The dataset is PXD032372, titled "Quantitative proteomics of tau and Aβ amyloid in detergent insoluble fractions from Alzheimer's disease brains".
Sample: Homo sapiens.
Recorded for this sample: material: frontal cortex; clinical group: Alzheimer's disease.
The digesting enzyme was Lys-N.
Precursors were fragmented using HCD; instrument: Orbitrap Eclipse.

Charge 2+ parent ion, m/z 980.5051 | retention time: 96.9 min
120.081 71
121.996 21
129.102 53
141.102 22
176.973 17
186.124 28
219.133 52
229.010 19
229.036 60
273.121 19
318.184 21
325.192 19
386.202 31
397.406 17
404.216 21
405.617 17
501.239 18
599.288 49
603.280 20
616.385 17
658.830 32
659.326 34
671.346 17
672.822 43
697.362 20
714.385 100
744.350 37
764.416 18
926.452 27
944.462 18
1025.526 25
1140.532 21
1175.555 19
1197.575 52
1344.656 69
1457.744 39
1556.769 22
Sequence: KE(+57.02)LASQPDVDGFLVGGASL (prob. 40%); or K(+57.02)ELASQPDVDGFLVGGASL (prob. 25%); or (+57.02)-KELASQPDVDGFLVGGASL (prob. 10%); or none of these (prob. 25%)
Identified fragments, assuming the first:
120.081 71 Imm-F
121.996 21 none
129.102 53 none
141.102 22 none
176.973 17 none
186.124 28 none
219.133 52 y2
229.010 19 none
229.036 60 none
273.121 19 internal GGAS
318.184 21 none
325.192 19 none
386.202 31 y5-H2O
397.406 17 none
404.216 21 y5
405.617 17 none
501.239 18 none
599.288 49 b11 2+
603.280 20 none
616.385 17 none
658.830 32 none
659.326 34 none
671.346 17 none
672.822 43 b12 2+
697.362 20 b6-NH3
714.385 100 b6
744.350 37 none
764.416 18 none
926.452 27 b8
944.462 18 none
1025.526 25 b9
1140.532 21 b10
1175.555 19 none
1197.575 52 b11
1344.656 69 b12
1457.744 39 b13
1556.769 22 b14